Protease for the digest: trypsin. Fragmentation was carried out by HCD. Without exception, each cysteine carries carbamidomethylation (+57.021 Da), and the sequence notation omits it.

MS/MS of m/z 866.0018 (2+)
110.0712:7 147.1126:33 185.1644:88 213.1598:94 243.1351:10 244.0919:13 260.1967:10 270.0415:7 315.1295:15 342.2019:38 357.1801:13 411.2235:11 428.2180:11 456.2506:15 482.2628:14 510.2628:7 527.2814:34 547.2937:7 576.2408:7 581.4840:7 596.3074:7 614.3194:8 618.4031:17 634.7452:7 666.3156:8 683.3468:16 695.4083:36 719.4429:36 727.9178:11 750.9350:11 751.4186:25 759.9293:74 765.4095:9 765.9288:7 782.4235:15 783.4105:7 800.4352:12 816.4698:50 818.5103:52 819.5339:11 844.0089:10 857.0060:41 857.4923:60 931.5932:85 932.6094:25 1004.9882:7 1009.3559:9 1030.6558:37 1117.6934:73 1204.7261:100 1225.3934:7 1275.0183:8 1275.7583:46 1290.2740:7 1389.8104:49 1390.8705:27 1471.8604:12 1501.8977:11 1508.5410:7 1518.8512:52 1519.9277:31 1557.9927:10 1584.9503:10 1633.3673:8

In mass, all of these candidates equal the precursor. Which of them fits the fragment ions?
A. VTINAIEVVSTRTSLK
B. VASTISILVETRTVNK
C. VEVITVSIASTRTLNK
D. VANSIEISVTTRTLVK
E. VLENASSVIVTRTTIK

E, that is, VLENASSVIVTRTTIK. b and y ions matched to peaks: 3 for A, 2 for B, 2 for C, 5 for D and 19 for E.

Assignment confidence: high
Interpreted peaks: [(147.11, "y1"), (260.20, "y2"), (719.44, "y6"), (818.51, "y7"), (931.59, "y8"), (1030.66, "y9"), (1117.69, "y10"), (1204.73, "y11"), (1275.76, "y12"), (1389.81, "y13"), (695.41, "y13(2+)"), (1518.85, "y14"), (759.93, "y14(2+)"), (816.47, "y15(2+)"), (213.16, "b2"), (342.20, "b3"), (456.25, "b4"), (527.28, "b5"), (614.32, "b6"), (751.42, "y14-NH3(2+)"), (596.31, "b6-H2O"), (185.16, "a2"), (857.01, "prec-H2O(2+)"), (857.49, "prec-NH3(2+)"), (243.14, "internal LE"), (244.09, "internal EN"), (315.13, "internal ENA")]